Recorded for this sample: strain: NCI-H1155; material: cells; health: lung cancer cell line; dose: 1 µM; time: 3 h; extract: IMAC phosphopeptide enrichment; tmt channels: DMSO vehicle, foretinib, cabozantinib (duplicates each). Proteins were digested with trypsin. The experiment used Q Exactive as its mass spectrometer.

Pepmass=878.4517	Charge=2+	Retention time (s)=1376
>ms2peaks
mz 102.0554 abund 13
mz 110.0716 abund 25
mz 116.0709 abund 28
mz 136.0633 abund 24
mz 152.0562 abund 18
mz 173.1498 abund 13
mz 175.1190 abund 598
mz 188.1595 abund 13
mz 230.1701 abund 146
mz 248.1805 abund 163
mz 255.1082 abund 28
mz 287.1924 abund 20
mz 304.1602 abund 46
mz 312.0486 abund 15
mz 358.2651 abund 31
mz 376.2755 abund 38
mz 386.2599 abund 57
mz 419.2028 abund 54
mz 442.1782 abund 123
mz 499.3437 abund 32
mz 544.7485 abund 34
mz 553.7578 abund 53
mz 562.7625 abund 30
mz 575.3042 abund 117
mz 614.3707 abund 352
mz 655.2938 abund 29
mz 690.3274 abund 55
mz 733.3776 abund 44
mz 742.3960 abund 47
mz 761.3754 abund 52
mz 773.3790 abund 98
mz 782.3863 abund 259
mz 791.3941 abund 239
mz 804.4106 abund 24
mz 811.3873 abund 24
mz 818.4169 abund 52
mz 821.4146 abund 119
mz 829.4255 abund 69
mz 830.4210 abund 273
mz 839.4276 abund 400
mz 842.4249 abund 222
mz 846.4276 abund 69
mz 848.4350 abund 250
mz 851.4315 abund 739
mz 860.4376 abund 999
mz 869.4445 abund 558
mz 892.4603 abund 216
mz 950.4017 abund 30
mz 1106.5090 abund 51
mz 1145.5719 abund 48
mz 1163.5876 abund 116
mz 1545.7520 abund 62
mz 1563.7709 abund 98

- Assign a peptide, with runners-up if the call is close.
  [TMT6plex]-GVIDYDRDRFDR 99%

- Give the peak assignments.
  175.12: y1 | 230.17: whole tag | 287.19: b1 | 358.27: a2 | 386.26: b2 | 419.20: y3-H2O | 499.34: b3 | 562.76: y8-H2O++ | 575.30: y4-H2O | 614.37: b4 | 690.33: y5-H2O | 782.39: b11-H2O++ | 791.39: b11++ | 846.43: y6-H2O | 869.44: precursor-H2O++ | 892.46: b6 | 1145.57: b8-H2O | 1163.59: b8 | 1563.77: b11-H2O

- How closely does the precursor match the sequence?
  The calculated value is m/z 878.4524, and the resulting error is -0.8 ppm.

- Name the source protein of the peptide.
  YLP motif-containing protein 1 (YLPM1, P49750), residues 1724 to 1735.